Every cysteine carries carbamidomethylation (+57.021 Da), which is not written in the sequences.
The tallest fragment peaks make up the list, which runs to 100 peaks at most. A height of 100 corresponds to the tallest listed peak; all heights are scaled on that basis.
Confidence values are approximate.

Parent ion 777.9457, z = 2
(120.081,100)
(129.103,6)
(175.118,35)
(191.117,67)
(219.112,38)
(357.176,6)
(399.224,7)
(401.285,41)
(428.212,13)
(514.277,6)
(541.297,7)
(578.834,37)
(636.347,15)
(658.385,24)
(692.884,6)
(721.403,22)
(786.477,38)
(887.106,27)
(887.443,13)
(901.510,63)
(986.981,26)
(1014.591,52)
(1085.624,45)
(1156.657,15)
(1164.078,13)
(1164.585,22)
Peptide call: LGLDAALDKAADLLR (0.99)
PTMs: none
Source protein: NADH-quinone oxidoreductase subunit G (nuoG, Q88FH2)
Location: 290-304
Species: Pseudomonas putida
Residues the ladder does not order: A10-D12
Ion assignments:
- y1, 175.118
- internal GLDA, 357.176
- b4, 399.224
- y3, 401.285
- b6, 541.297
- y11²⁺, 578.834
- y12²⁺, 636.347
- y6, 658.385
- y13²⁺, 692.884
- y14²⁺, 721.403
- y7, 786.477
- y8, 901.510
- y9, 1014.591
- y10, 1085.624
- y11, 1156.657

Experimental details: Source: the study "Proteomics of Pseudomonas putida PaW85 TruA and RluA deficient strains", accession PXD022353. The sample was obtained from Pseudomonas putida KT2440. The peptides come from proteins digested with trypsin. Instrument: LTQ Orbitrap XL.